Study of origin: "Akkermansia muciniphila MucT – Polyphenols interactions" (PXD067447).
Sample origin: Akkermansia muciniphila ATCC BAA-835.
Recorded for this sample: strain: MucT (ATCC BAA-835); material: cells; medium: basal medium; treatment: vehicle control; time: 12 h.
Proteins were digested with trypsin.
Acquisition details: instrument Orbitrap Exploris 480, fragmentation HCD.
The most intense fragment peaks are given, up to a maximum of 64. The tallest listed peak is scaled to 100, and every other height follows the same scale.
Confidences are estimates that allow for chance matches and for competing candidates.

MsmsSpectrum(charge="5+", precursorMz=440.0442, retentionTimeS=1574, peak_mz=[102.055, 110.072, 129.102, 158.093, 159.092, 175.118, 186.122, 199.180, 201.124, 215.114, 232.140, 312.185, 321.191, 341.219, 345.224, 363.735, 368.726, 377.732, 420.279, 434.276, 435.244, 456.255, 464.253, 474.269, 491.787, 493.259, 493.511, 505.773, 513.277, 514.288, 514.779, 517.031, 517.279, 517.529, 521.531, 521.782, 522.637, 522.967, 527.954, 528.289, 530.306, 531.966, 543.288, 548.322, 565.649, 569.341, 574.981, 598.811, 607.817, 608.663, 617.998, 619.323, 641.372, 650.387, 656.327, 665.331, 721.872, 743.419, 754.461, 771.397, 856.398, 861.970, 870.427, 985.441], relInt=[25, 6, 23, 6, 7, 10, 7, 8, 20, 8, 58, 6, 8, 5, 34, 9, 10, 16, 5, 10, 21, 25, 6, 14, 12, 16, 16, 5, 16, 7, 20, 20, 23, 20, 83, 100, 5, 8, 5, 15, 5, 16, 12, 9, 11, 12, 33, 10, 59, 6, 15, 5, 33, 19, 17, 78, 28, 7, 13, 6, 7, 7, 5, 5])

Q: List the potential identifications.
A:
  LLRADGKIDWTRPAEEIGR, probability 0.99

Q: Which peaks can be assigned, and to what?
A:
y11^2	665.331
y10^2	607.817
y2	232.140
y3	345.224
b15^3	574.981
y12^2	721.872
y4-H2O	456.255
immonium E	102.055
y9^2	514.779
b14^3	531.966
b7^2	377.732
b16^3	617.998
y4	474.269
b7	754.461
y14^3	543.288
b9^2	491.787
b5	569.341
b8^2	434.276
y10-H2O^2	598.811
b7-H2O^2	368.726
y1	175.118
a2	199.180
y2-NH3	215.114
b15^2	861.970
int. GK	186.122
immonium W	159.092
y1-NH3	158.093
y8^2	464.253
y7	771.397
y9-H2O^2	505.773

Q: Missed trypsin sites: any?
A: No cut occurred after R3 and K7, so the count is 2.

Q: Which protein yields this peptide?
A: Methionyl-tRNA formyltransferase (fmt, B2UQR9), residues 203 to 221.

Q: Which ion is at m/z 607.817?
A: m/z 607.817 is identified as y10^2, representing the last 10 residues (WTRPAEEIGR), charge 2+.